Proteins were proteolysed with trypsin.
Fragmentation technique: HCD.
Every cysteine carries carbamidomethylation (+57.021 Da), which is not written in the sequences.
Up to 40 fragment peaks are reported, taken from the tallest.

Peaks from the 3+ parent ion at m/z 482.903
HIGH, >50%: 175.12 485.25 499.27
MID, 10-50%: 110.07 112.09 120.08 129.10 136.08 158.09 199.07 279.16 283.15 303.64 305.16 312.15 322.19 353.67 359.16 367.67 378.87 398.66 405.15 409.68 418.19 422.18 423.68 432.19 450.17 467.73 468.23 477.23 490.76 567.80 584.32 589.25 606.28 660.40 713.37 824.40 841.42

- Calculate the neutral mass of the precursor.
  With 1.00728 as the proton mass, (m/z − 1.00728) × 3 = 1445.687 Da.

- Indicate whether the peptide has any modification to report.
  Yes. The peptide carries the following: cyclisation to pyroglutamate on the N-terminus.

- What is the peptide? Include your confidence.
  [-17.0265]-QSNHRQEVYFR
Certainty: 99%

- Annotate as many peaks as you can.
  110.07 imm. H | 112.09 imm. R-NH3 | 120.08 imm. F | 136.08 imm. Y | 158.09 y1-NH3 | 175.12 y1 | 199.07 b2 | 303.64 b5^2 | 305.16 y2-NH3 | 322.19 y2 | 359.16 b6-NH3^2 | 367.67 b6^2 | 378.87 y8^3 | 423.68 b7-NH3^2 | 432.19 b7^2 | 468.23 y3-NH3 | 477.23 precursor-NH3^3 | 485.25 y3 | 490.76 y7-NH3^2 | 499.27 y7^2 | 567.80 y8^2 | 584.32 y4 | 589.25 b5-NH3 | 606.28 b5 | 713.37 y5 | 824.40 y6-NH3 | 841.42 y6